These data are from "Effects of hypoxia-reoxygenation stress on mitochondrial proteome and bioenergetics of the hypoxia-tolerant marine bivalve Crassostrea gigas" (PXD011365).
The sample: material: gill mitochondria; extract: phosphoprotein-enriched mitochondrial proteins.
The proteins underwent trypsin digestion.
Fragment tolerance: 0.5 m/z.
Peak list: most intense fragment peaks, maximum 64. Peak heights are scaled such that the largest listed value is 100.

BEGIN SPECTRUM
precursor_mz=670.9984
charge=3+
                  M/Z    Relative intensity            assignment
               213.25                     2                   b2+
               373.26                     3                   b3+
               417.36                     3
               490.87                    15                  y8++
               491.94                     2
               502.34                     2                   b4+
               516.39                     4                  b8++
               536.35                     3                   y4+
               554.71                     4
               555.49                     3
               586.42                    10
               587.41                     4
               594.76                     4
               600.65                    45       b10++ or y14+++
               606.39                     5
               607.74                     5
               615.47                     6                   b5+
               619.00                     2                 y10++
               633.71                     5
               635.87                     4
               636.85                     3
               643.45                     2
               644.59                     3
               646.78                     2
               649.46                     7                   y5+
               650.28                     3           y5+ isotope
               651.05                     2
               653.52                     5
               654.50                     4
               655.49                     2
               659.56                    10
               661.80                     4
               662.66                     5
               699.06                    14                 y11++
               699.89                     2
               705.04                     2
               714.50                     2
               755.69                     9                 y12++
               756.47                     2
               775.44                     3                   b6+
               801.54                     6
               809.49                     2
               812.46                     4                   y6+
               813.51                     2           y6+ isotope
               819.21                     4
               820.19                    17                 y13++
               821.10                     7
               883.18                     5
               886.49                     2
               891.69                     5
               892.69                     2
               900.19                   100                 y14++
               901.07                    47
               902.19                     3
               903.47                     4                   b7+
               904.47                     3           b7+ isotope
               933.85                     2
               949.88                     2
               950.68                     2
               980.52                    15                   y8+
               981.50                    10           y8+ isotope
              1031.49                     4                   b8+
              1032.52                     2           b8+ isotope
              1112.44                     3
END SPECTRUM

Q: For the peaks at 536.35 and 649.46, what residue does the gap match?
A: The two peaks differ by 113.11; this matches leucine or isoleucine (L/I), residue mass 113.08.

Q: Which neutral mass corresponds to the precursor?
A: M = (m/z − 1.00728) × 3 = 2009.973 Da.

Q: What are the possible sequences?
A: LVC(cam)ELC(cam)QKPAYIQC(cam)TK
Estimated probability: 99%